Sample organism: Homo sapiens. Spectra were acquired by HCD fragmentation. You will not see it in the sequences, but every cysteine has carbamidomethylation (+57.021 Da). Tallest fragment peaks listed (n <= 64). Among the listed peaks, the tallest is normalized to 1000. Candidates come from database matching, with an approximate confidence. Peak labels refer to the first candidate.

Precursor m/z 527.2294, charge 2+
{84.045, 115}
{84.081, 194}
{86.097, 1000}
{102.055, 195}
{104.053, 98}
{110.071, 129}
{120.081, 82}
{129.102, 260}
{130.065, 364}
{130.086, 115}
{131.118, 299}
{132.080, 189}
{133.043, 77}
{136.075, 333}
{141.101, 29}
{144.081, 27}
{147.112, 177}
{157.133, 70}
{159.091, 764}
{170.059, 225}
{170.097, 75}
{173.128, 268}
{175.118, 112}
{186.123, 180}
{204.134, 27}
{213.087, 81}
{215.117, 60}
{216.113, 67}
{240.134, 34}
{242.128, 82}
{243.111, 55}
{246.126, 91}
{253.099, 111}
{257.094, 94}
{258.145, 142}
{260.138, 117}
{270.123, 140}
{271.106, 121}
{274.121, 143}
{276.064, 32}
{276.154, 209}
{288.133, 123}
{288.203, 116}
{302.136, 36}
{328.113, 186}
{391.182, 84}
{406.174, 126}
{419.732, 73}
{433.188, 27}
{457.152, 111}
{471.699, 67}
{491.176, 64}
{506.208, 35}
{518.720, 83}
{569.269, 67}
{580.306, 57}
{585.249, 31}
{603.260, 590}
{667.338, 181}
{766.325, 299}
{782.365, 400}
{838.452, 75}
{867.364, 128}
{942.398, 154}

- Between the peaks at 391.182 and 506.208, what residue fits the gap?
  Measured gap 115.026 versus residue mass 115.027: a match to aspartate (D).

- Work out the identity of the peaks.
  - 84.045: imm. E-H2O
- 84.081: imm. K-NH3
- 102.055: imm. E
- 129.102: y1-H2O+
- 130.086: y1-NH3+
- 136.075: imm. Y
- 147.112: y1+
- 159.091: imm. W
- 258.145: y2-H2O+
- 260.138: a2+
- 270.123: b2-H2O+
- 276.154: y2+
- 288.133: b2+
- 302.136: y5++
- 328.113: PDD internal
- 391.182: y3+
- 433.188: b3-H2O+
- 457.152: PDDE internal
- 491.176: YPDD internal
- 506.208: y4+
- 518.720: p-NH3++
- 585.249: y5-H2O+
- 603.260: y5+
- 766.325: y6+
- 867.364: y7+

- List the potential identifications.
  {"WTYPDDEK": 0.99}

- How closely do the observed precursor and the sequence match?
  Against the calculated m/z of 527.2298, the error is -0.8 ppm.